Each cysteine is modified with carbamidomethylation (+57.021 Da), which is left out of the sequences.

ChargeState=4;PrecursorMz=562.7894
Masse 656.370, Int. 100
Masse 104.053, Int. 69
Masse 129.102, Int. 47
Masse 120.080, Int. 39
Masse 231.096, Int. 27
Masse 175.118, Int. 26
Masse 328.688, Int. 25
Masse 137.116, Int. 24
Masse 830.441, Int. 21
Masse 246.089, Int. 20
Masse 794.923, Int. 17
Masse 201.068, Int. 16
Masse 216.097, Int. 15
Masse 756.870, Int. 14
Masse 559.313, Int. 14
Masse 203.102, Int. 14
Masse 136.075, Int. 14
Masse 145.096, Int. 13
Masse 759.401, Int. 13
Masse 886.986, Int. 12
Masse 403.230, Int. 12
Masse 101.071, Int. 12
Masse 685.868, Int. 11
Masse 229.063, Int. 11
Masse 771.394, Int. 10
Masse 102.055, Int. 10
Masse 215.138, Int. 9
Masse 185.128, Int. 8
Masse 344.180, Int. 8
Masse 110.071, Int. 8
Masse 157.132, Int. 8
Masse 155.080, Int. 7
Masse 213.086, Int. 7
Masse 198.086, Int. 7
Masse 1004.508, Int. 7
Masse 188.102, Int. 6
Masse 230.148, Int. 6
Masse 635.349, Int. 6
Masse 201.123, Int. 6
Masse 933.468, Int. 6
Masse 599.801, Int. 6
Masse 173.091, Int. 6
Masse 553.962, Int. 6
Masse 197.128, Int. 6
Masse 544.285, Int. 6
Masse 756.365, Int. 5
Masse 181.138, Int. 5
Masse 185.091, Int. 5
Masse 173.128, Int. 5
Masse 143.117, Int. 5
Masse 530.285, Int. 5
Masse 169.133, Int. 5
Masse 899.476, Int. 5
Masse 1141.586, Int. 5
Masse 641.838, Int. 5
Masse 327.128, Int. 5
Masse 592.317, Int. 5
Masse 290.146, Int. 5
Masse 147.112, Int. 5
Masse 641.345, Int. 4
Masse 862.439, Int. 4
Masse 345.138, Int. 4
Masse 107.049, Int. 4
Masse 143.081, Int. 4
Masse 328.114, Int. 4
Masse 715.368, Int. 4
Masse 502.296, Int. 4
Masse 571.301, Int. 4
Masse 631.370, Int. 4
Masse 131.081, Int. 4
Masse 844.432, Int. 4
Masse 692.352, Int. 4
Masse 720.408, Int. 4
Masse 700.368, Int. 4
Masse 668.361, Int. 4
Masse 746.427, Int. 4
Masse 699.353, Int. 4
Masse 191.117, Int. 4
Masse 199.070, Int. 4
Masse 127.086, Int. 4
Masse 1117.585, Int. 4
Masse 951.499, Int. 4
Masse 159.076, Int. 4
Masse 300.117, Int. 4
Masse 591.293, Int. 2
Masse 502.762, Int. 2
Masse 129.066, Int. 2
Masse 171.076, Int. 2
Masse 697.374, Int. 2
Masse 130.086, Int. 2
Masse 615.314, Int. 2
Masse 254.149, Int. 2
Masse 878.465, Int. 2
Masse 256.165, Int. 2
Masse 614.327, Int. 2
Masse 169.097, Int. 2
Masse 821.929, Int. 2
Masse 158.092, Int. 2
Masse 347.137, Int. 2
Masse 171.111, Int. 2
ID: MNTELAAFTKNQKDPGVLDR
Certainty: 0.99
Modifications: none; Formula: C96H158N28O32S; Intensity explained: 65%; Protein match: Protein S100-A11 (S100A11, P31949); Location: 43-62; Organism: Homo sapiens; Observed mass: 2247.128 Da
Annotation:
| m/z | ion |
|---|---|
| 101.07 | immonium Q |
| 102.06 | immonium E |
| 104.05 | immonium M |
| 120.08 | immonium F |
| 127.09 | internal PG-CO |
| 143.08 | internal AA |
| 155.08 | internal PG |
| 157.13 | internal LA-CO |
| 158.09 | y_1-NH3 |
| 175.12 | y_1 |
| 185.09 | internal DP-CO |
| 185.13 | internal LA |
| 188.10 | internal NT-CO |
| 198.09 | internal NT-H2O |
| 203.10 | internal TE-CO |
| 213.09 | internal DP |
| 216.10 | internal NT |
| 229.06 | b_2-NH3 |
| 230.15 | internal TK |
| 231.10 | internal TE |
| 246.09 | b_2 |
| 254.15 | internal PGV |
| 256.17 | internal LAA |
| 290.15 | y_2 |
| 327.13 | internal NTE-H2O |
| 328.69 | y_6 2+ |
| 344.18 | internal TEL |
| 345.14 | internal NTE |
| 347.14 | b_3 |
| 403.23 | y_3 |
| 502.30 | y_4 |
| 530.29 | y_14 3+ |
| 553.96 | y_15 3+ |
| 559.31 | y_5 |
| 571.30 | y_10 2+ |
| 635.35 | y_11 2+ |
| 656.37 | y_6 |
| 668.36 | y_18 3+ |
| 685.87 | y_12 2+ |
| 759.40 | y_13 2+ |
| 771.39 | y_7 |
| 794.92 | y_14 2+ |
| 821.93 | y_15-NH3 2+ |
| 830.44 | y_15 2+ |
| 878.47 | y_16-NH3 2+ |
| 886.99 | y_16 2+ |
| 951.50 | y_17 2+ |
| 1141.59 | y_10 |

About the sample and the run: Source organism: Homo sapiens. Sample conditions: material: cell lysate; method: SILAC, Q Exactive; silac pair: MCF-10A vs MCF-7. Fragmented by HCD.